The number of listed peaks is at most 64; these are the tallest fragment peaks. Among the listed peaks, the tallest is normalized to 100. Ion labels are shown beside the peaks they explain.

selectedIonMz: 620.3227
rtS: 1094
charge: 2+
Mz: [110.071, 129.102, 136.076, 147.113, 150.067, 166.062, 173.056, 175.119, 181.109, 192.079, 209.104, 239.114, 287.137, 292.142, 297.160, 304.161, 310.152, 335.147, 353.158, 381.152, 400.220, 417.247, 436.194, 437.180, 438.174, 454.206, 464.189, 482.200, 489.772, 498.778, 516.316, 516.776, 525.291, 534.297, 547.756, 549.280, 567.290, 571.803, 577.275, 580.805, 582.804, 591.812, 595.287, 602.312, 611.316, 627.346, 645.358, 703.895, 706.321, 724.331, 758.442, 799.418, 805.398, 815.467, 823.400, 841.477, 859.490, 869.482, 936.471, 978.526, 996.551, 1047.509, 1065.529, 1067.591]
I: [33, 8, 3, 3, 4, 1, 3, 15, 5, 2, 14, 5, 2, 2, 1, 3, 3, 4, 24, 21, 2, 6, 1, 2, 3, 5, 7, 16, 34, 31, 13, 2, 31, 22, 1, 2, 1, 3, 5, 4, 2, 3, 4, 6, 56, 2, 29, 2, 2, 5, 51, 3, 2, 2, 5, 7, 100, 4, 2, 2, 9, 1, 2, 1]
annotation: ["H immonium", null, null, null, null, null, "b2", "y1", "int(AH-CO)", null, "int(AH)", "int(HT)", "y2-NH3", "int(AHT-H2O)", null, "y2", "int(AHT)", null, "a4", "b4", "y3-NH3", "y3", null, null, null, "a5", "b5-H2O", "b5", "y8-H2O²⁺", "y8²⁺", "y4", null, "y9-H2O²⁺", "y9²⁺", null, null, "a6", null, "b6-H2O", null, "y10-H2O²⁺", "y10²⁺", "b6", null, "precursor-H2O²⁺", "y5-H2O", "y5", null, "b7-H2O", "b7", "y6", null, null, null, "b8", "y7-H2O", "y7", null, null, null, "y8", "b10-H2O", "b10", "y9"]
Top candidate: GDAHTIEVLER
ID confidence: very strong
Formula: C52H86N16O19
Cleavages seen: 10 of 10
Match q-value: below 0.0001
Source protein: Conserved archaeal protein (MMP0141, Q6M0X7)
Residues whose order the peaks leave open: none

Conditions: Species in the dataset: Nitratidesulfovibrio vulgaris str. Hildenborough and Methanococcus maripaludis S2. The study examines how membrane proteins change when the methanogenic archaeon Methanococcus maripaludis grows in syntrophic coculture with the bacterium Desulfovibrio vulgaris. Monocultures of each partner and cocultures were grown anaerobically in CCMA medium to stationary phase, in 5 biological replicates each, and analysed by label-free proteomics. Protease used: trypsin. Acquisition: HCD on Orbitrap Exploris 480.